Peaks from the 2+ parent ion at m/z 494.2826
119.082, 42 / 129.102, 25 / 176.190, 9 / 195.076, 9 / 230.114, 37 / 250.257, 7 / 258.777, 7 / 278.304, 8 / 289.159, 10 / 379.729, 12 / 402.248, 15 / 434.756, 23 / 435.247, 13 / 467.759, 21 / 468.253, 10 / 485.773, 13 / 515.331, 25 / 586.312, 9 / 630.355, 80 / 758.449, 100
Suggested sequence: TQKDILNR
ID confidence: 0.99
Elemental formula: C41H74N14O14
Precursor mass error: -0.2 ppm
Explained intensity: 71%
Taxon: Eubacterium maltosivorans
Identified fragments: 758.45 y6; 630.36 y5; 230.11 b2; 515.33 y4; 434.76 y7-H2O^2; 402.25 y3; 435.25 y7-NH3^2; 485.77 p-NH3^2; 379.73 y6^2; 289.16 y2; 586.31 b5

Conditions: Material from Eubacterium maltosivorans was analysed. Sample conditions: material: cells; medium: basal medium with 2.5 g/L peptone and 2.5 g/L yeast extract; treatment: betaine; dose: 20 mM; time: late exponential phase. Proteolysis was carried out with trypsin. Instrument: Orbitrap Exploris 480; fragmentation: HCD.